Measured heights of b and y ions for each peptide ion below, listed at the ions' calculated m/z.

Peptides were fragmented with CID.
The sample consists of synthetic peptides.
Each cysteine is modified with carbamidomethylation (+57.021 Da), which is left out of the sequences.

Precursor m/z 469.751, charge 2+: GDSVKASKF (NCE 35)
383.727|100% y7(2+)
452.250|56% y4
773.415|26% b8
580.345|21% y5
166.086|18% y1
387.211|17% b8(2+)
359.156|13% b4
645.320|13% b7
441.240|12% y8(2+)
679.414|11% y6
487.251|6% b5
260.088|6% b3
558.288|5% b6
381.213|5% y3
766.446|5% y7
294.181|4% y2
290.676|4% y5(2+)
173.056|3% b2
340.211|3% y6(2+)
323.164|1% b7(2+)

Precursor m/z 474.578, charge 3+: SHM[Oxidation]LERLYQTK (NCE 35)
599.318|100% y9(2+)
225.098|27% b2
525.801|21% y8(2+)
587.787|12% b9(2+)
638.311|9% b10(2+)
404.737|9% y6(2+)
385.684|4% b6(2+)
523.758|4% b8(2+)
372.134|3% b3
539.282|3% y4
667.848|3% y10(2+)
652.366|3% y5
248.160|3% y2
614.260|1% b5
147.113|1% y1
485.218|1% b4
376.219|1% y3
1046.509|1% b8
883.445|1% b7
808.468|1% y6
270.145|1% y4(2+)
770.361|1% b6
243.112|1% b4(2+)
937.510|1% y7
1174.567|1% b9
1050.594|1% y8

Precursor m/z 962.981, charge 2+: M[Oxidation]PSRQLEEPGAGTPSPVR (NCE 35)
938.505|100% y10
1067.548|47% y11
987.456|45% b8
858.414|45% b7
841.453|21% y9
840.937|21% y16(2+)
889.463|9% y17(2+)
1750.843|8% b17
555.325|8% y5
1437.733|7% y14
1196.591|7% y12
656.373|6% y6
616.287|5% b5
713.394|5% y7
1309.675|5% y13
719.370|5% y14(2+)
1269.589|4% b12
875.925|4% b17(2+)
1370.637|4% b13
784.431|4% y8
1212.568|4% b11
1467.690|4% b14
488.229|3% b4
777.865|3% b15(2+)
469.756|3% y10(2+)
371.240|3% y3
729.371|2% b6
797.421|2% y15(2+)
635.298|2% b12(2+)
421.230|2% y9(2+)
1141.531|2% b10
685.822|2% b13(2+)
1084.509|2% b9
332.127|2% b3
458.272|1% y4
1554.722|1% b15
1593.834|1% y15
734.348|1% b14(2+)
655.341|1% y13(2+)
571.269|1% b10(2+)
534.278|1% y11(2+)
1680.866|1% y16

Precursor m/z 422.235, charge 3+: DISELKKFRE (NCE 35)
518.793|100% y8(2+)
410.756|22% y6(2+)
229.118|18% b2
451.230|4% y3
559.322|4% b9(2+)
579.325|4% y4
445.193|3% b4
290.166|3% y4(2+)
558.277|2% b5
354.214|1% y5(2+)
148.060|1% y1
316.150|1% b3
707.420|1% y5
304.162|1% y2
820.504|1% y6
226.119|1% y3(2+)
481.271|1% b8(2+)
686.372|1% b6
949.547|1% y7
814.467|1% b7
343.690|1% b6(2+)
961.535|1% b8

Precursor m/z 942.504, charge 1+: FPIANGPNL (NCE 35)
811.410|100% b8
585.299|95% y6
543.293|92% b5
514.262|63% y5
600.314|55% b6
795.436|39% y8
400.219|38% y4
343.198|37% y3
698.383|34% y7
429.250|27% b4
358.213|10% b3
697.367|10% b7

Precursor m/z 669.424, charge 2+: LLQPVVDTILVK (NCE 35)
983.614|100% y9
556.340|29% y10(2+)
355.234|21% b3
688.424|11% y6
787.492|6% y7
1111.672|6% y10
227.175|6% b2
650.424|3% b6
573.397|3% y5
886.561|2% y8
443.784|2% y8(2+)
359.265|2% y3
551.355|2% b5
492.310|2% y9(2+)
1191.735|2% b11
612.882|1% y11(2+)
765.451|1% b7
246.181|1% y2
1092.666|1% b10
472.349|1% y4
979.582|1% b9
866.498|1% b8
452.287|1% b4
1224.756|1% y11
394.250|1% y7(2+)

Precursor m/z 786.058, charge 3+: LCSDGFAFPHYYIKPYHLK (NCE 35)
940.996|100% y15(2+)
729.811|67% b12(2+)
729.898|67% y11(2+)
998.509|65% y16(2+)
838.951|52% y13(2+)
751.308|48% b7
912.485|44% y14(2+)
803.432|42% y12(2+)
898.376|37% b8
898.551|37% y7
898.927|37% b15(2+)
681.372|28% y10(2+)
680.271|25% b6
657.372|25% y5
1105.530|21% b18(2+)
274.122|18% b2
980.459|17% b16(2+)
850.401|15% b14(2+)
1048.988|13% b17(2+)
476.181|13% b4
1061.614|11% y8
531.311|10% y8(2+)
560.319|9% y4
361.154|9% b3
648.279|9% b11(2+)
533.202|8% b5
1132.488|7% b10
995.429|7% b9
566.748|6% b10(2+)
329.190|5% y5(2+)
397.256|5% y3
1224.678|5% y9
1295.551|3% b11
1458.789|3% y11
393.237|3% y6(2+)
260.197|2% y2
1361.736|2% y10
1676.895|1% y13
786.353|1% b13(2+)
1605.858|1% y12
1571.699|1% b13

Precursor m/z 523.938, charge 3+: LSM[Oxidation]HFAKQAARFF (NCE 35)
611.330|100% y5
611.828|100% y10(2+)
685.345|66% y11(2+)
703.323|50% b6
728.861|44% y12(2+)
739.389|39% y6
469.256|35% y3
540.293|35% y4
702.864|26% b12(2+)
543.298|22% y9(2+)
831.418|21% b7
480.242|20% b8(2+)
434.245|17% y7(2+)
515.761|16% b9(2+)
416.213|14% b7(2+)
632.286|12% b5
370.198|11% y6(2+)
313.155|9% y2
166.086|8% y1
485.218|6% b4
201.123|5% b2
629.330|4% b11(2+)
938.521|2% y8
551.279|2% b10(2+)
867.484|2% y7
235.132|2% y3(2+)
348.159|1% b3
1085.589|1% y9
352.165|1% b6(2+)
306.169|1% y5(2+)
243.112|1% b4(2+)
959.477|1% b8
1222.648|1% y10
1101.551|1% b10
1030.514|1% b9

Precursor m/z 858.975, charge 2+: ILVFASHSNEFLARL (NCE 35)
1173.601|100% y10
949.510|90% y8
745.891|86% y13(2+)
1086.569|74% y9
802.433|60% y14(2+)
793.428|54% b14(2+)
696.357|53% y12(2+)
1244.638|51% y11
1391.707|33% y12
1245.626|31% b11
619.393|30% y5
1098.558|20% b10
768.440|15% b7
472.324|15% y4
587.304|13% y10(2+)
862.478|12% y7
622.823|12% y11(2+)
748.435|12% y6
359.240|11% y3
1358.710|11% b12
623.317|10% b11(2+)
1490.775|10% y13
543.788|10% y9(2+)
631.381|9% b6
1429.747|8% b13
544.349|7% b5
326.244|6% b3
288.203|5% y2
473.312|5% b4
969.515|3% b9
715.377|2% b13(2+)
428.240|2% b8(2+)
485.261|2% b9(2+)
475.259|1% y8(2+)
1603.859|1% y14
1585.849|1% b14
855.472|1% b8

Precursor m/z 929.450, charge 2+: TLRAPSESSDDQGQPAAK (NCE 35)
1159.523|100% b11
1472.661|90% b14
1044.496|65% b10
386.240|56% y4
699.378|47% y7
814.405|46% y8
822.385|27% y16(2+)
755.405|24% b7
1103.496|16% y11
1416.624|14% y14
371.240|14% b3
1640.751|13% b16
856.398|12% b17(2+)
1287.581|12% b12
1344.603|10% b13
842.437|9% b8
626.362|8% b6
571.320|7% y6
442.277|7% b4
820.879|6% b16(2+)
1711.788|6% b17
1487.661|6% y15
465.220|4% y9(2+)
465.238|4% b9(2+)
1232.539|4% y12
580.265|4% b11(2+)
1016.464|4% y10
708.815|3% y14(2+)
552.252|3% y11(2+)
744.334|2% y15(2+)
1319.571|2% y13
539.330|2% b5
785.361|2% b15(2+)
616.773|2% y12(2+)
660.289|1% y13(2+)
522.751|1% b10(2+)
514.298|1% y5
289.187|1% y3
1569.714|1% b15

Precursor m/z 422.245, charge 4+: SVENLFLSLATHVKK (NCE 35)
498.814|100% y9(2+)
442.272|37% y8(2+)
543.277|26% b5
500.624|25% y13(3+)
572.348|15% y10(2+)
332.878|15% y9(3+)
381.901|11% y10(3+)
690.346|11% b6
342.214|8% y6(2+)
398.756|7% y7(2+)
187.108|4% b2
295.184|4% y8(3+)
430.193|3% b4
306.695|1% y5(2+)
628.890|1% y11(2+)
803.430|1% b7
533.647|1% y14(3+)
457.610|1% y12(3+)
511.335|1% y4
147.113|1% y1
683.420|1% y6
685.911|1% y12(2+)
266.173|1% y7(3+)
256.171|1% y4(2+)
316.150|1% b3
374.276|1% y3
890.462|1% b8
228.478|1% y6(3+)
275.208|1% y2
612.383|1% y5
171.117|1% y4(3+)
750.433|1% y13(2+)
125.430|1% y3(3+)
706.383|1% b13(2+)
138.108|1% y2(2+)
883.536|1% y8
770.430|1% b14(2+)